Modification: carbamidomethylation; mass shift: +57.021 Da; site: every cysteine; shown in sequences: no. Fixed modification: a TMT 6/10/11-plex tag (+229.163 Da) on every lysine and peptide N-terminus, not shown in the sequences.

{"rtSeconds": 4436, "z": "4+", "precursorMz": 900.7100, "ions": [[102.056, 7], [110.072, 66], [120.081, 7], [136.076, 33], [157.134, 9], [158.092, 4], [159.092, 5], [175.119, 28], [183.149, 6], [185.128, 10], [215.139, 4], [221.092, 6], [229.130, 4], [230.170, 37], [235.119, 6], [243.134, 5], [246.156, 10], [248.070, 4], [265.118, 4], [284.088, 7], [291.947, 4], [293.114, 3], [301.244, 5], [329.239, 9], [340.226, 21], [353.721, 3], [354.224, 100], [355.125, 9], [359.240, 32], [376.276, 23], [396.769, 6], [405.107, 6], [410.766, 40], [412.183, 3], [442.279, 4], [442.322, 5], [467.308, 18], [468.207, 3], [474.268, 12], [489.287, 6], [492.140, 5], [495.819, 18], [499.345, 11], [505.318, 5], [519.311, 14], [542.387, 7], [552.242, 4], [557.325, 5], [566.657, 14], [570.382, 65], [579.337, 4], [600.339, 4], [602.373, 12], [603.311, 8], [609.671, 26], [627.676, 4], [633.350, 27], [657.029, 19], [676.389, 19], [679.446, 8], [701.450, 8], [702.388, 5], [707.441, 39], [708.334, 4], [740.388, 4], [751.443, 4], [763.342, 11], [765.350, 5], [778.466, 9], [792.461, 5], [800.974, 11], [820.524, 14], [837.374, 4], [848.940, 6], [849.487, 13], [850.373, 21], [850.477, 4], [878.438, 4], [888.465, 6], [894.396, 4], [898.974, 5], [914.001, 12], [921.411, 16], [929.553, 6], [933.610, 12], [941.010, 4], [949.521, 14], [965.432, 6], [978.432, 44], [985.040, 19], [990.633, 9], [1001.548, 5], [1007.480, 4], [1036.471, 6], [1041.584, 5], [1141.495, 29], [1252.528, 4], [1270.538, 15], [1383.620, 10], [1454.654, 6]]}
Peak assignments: 102.06 imm(E), 110.07 imm(H), 136.08 imm(Y), 157.13 int. AL-CO, 158.09 y1-NH3, 175.12 y1, 185.13 int. AL, 215.14 int. LE-CO, 221.09 int. YG, 229.13 y2-NH3, 230.17 whole tag, 243.13 int. LE, 246.16 y2, 248.07 int. SC, 265.12 int. EY-CO, 293.11 int. EY, 301.24 a1, 329.24 b1, 354.22 b5++, 359.24 y3, 405.11 int. CED, 410.77 b6++, 412.18 int. PGAGE, 442.32 b2, 467.31 b7++, 474.27 y4, 492.14 int. SCED, 495.82 b8++, 499.35 b3, 542.39 a4, 570.38 b4, 603.31 y5, 679.45 a5, 707.44 b5, 763.34 y6, 820.52 b6, 850.37 y7, 921.41 y8, 933.61 b7, 978.43 y9, 990.63 b8, 1141.50 y10, 1252.53 y11-H2O, 1270.54 y11, 1383.62 y12, 1454.65 y13
Putative peptide: VLGAHILGPGAGEM(ox)VNEAALALEYGASCEDIAR
Estimated probability: 0.99
Lower-ranked matches: none
PTMs: oxidation on M14; Chemical formula: C152[13C]4H252N41[15N]O51S2; Calculated mass: 3598.7963 Da; Intensity explained: 65%; Backbone bonds with an ion: 21 of 32; From protein: Dihydrolipoyl dehydrogenase, mitochondrial (Dld, O08749); Taxon: Mus musculus; Residues the ladder does not order: P9-L20

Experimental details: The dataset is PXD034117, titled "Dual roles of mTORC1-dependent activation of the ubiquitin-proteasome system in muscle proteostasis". Source organism: Mus musculus. Protein digestion was performed with trypsin. MS/MS acquired on Q Exactive HF.